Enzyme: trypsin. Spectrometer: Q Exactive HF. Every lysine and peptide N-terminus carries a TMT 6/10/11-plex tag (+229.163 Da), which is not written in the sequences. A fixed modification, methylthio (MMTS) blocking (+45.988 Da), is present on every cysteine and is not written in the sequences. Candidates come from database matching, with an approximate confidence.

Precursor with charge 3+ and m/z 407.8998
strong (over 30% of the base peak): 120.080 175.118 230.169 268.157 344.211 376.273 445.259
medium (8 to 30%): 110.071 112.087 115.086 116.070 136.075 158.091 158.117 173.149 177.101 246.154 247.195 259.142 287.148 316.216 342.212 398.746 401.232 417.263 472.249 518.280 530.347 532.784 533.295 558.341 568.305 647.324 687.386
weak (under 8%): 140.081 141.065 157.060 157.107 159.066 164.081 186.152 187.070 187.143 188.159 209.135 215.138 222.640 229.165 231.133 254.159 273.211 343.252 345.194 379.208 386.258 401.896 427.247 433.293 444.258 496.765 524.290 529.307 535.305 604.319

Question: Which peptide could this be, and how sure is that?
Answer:
1. NTLEGFRR [confident, 98%]

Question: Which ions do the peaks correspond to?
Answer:
* 175.12 = y1
* 535.31 = y4
* 268.16 = y4++
* 344.21 = b1
* 445.26 = b2
* 558.34 = b3
* 687.39 = b4
* 524.29 = b7++
* 157.11 = y1-H2O
* 158.09 = y1-NH3
* 231.13 = y3-NH3++
* 518.28 = y4-NH3
* 647.32 = y5-NH3
* 427.25 = b2-H2O
* 316.22 = a1
* 417.26 = a2
* 530.35 = a3
* 401.90 = precursor-H2O+++
* 187.07 = internal EG
* 187.14 = internal TL-CO
* 215.14 = internal TL
* 112.09 = immonium R-NH3
* 120.08 = immonium F
* 230.17 = whole tag